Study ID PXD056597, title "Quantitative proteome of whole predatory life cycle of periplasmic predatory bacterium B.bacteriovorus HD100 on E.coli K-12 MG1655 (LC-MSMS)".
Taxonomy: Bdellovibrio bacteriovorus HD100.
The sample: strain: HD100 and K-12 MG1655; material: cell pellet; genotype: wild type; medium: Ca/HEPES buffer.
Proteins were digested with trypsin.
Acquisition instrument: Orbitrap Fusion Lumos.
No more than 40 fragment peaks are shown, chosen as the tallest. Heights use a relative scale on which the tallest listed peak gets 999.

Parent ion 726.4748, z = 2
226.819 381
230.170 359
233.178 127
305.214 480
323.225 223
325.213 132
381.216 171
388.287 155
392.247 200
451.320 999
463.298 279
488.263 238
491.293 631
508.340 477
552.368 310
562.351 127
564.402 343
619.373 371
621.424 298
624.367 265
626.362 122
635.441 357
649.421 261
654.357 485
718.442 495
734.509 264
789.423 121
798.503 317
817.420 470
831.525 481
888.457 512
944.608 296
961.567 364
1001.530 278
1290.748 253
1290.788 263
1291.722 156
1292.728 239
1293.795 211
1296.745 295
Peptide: [TMTpro]-SLNVLLGK[TMTpro]
Confidence: almost certain, 99%
Formula: C54[13C]14H120N12[15N]4O17
Calculated mass: 1450.9368 Da
Precursor error: -1.2 ppm
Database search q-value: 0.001
From protein: Probable O-linked GlcNAc transferase (Bd3840, Q6MGT2)
Location: 194-201
Observed mass: 1450.935 Da
Order not fixed by the main ion series: L2-N3
Fragment matches: y1 = 451.320, y2 = 508.340, y3 = 621.424, y4 = 734.509, b1 = 392.247, b3 = 619.373, b4 = 718.442, b5 = 831.525, b6 = 944.608, tag ion = 305.214